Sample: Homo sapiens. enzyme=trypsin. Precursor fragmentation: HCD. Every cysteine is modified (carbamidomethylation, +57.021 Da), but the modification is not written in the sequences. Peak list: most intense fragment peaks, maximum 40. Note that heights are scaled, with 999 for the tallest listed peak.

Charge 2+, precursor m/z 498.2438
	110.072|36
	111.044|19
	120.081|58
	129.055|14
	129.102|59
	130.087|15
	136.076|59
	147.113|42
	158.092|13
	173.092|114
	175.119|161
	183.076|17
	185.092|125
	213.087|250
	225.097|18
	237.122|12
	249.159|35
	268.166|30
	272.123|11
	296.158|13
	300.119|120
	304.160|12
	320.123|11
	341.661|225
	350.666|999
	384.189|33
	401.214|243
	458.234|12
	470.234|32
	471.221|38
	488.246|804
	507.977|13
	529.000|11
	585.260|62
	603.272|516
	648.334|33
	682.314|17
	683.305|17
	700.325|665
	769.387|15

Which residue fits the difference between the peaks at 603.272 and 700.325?
A difference of 97.053 is observed; it matches proline (P), residue mass 97.053.

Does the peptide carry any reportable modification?
Affirmative: cyclisation to pyroglutamate on the N-terminus.

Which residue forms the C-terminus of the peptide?
Residue: arginine (R).

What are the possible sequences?
[Gln->pyro-Glu]-QALPDSPER [confident]

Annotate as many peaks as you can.
  350.666 y6++
  488.246 y4+
  700.325 y6+
  603.272 y5+
  213.087 internal PD
  401.214 y3+
  341.661 y6-H2O++
  175.119 y1+
  185.092 internal SP
  300.119 internal PDS
  585.260 y5-H2O+
  471.221 y4-NH3+
  384.189 y3-NH3+
  470.234 y4-H2O+
  268.166 a3+
  682.314 y6-H2O+
  183.076 b2+
  683.305 y6-NH3+
  158.092 y1-NH3+
  296.158 b3+
  304.160 y2+